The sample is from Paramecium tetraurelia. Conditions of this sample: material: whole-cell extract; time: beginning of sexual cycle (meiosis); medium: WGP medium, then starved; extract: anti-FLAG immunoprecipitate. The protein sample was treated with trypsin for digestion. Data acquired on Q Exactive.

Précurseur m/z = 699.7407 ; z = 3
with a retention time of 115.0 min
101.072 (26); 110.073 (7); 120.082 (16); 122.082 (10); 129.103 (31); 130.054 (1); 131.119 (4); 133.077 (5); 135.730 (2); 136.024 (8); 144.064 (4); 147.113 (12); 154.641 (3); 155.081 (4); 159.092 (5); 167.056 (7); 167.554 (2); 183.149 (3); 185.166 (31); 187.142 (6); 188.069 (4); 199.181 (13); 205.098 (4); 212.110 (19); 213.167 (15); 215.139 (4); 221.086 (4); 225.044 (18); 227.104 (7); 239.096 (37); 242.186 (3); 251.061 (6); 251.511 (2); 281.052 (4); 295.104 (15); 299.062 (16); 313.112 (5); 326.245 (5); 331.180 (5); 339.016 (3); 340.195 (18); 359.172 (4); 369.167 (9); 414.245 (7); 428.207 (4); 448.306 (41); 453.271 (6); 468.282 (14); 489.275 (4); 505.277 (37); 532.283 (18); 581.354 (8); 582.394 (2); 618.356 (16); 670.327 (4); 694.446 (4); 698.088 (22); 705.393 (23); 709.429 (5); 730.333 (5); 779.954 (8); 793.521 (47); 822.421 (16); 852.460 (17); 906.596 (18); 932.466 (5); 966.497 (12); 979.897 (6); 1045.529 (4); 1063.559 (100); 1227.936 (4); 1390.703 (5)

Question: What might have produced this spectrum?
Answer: VLIKPELLQPNFSLGPGFK (very high)

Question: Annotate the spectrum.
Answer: 101.072 -> imm Q, 120.082 -> imm F, 129.103 -> y(1)-H2O, 147.113 -> y(1), 155.081 -> internal GP, 185.166 -> a(2), 205.098 -> internal GF, 227.104 -> internal PE, 242.186 -> internal IK, 326.245 -> b(3), 359.172 -> internal PNF, 453.271 -> internal PELL, 468.282 -> internal IKPE, 505.277 -> y(5), 532.283 -> y(10)++, 618.356 -> y(6), 705.393 -> y(7), 793.521 -> b(7), 852.460 -> y(8), 906.596 -> b(8), 966.497 -> y(9), 1063.559 -> y(10)

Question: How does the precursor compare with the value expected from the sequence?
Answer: A theoretical m/z of 699.7417 puts the error at -1.5 ppm.

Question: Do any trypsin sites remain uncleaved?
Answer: No missed sites.

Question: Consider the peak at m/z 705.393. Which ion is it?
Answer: The signal at m/z 705.393 is annotated y(7): the last 7 residues (SLGPGFK), charge 1+.

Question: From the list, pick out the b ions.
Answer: b3, b7 and b8.